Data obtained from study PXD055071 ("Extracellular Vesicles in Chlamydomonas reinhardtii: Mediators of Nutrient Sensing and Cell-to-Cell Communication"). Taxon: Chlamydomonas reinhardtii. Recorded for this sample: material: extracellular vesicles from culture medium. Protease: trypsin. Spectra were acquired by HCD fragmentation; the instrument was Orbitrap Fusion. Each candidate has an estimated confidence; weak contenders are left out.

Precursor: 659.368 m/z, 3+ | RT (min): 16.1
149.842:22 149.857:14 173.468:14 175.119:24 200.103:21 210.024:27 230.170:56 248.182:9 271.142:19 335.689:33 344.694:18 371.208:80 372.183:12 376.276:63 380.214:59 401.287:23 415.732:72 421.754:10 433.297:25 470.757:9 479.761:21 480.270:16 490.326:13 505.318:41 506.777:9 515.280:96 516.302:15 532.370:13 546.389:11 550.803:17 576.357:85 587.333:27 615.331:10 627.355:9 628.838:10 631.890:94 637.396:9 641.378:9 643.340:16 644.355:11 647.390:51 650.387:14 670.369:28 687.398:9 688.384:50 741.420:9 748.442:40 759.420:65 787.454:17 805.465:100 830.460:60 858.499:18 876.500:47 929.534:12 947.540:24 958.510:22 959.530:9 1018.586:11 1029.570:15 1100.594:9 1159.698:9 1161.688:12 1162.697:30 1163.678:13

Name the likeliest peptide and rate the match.
(tmt)-ASGAATAAQAAAGTAAEK(tmt)
Confidence: secure, 99%

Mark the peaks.
m/z 376.276: y1
m/z 505.318: y2
m/z 576.357: y3
m/z 647.390: y4
m/z 748.442: y5
m/z 805.465: y6
m/z 876.500: y7
m/z 947.540: y8
m/z 1018.586: y9
m/z 516.302: b4
m/z 587.333: b5
m/z 688.384: b6
m/z 759.420: b7
m/z 830.460: b8
m/z 958.510: b9
m/z 1029.570: b10
m/z 1100.594: b11
m/z 787.454: y6-H2O
m/z 858.499: y7-H2O
m/z 929.534: y8-H2O
m/z 670.369: b6-H2O
m/z 741.420: b7-H2O
m/z 200.103: int AQ
m/z 271.142: int AAQ
m/z 230.170: intact tag

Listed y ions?
y1, y2, y3, y4, y5, y6, y7, y8 and y9.